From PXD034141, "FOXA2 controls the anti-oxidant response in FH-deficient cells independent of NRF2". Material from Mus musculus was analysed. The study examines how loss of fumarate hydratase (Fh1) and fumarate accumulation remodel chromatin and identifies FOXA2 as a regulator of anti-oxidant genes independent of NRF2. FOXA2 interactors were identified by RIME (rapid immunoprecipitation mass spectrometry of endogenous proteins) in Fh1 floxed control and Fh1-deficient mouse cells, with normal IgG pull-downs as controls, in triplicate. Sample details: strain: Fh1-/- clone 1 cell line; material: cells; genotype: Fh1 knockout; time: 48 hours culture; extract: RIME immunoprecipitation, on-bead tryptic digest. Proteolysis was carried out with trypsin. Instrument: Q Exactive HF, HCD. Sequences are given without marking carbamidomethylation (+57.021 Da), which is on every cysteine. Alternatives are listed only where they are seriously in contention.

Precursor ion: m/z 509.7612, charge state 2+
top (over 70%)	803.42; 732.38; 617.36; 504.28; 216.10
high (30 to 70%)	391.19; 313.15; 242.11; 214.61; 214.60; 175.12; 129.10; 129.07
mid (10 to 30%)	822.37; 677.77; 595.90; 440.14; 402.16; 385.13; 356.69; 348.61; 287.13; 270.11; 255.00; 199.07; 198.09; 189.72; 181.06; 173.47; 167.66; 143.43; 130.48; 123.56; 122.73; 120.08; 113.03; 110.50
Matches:
1) TNADLLSER 99%
Modified residues: none
Formula: C41H71N13O17
Precursor error: -1.2 ppm
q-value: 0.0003
From protein: Cingulin-like protein 1 (Cgnl1, Q6AW69)
Position in protein: 1078-1086
Neutral mass: 1017.508 Da
Residues the ladder does not order: T1-N2, S7-E8
Peak labels:
ion	m/z
y5	617.36
b2	216.10
y6	732.38
y7	803.42
y4	504.28
y1	175.12
y3	391.19
b3	287.13
b4-NH3	385.13
b2-NH3	199.07
b3-NH3	270.11
b2-H2O	198.09
b4	402.16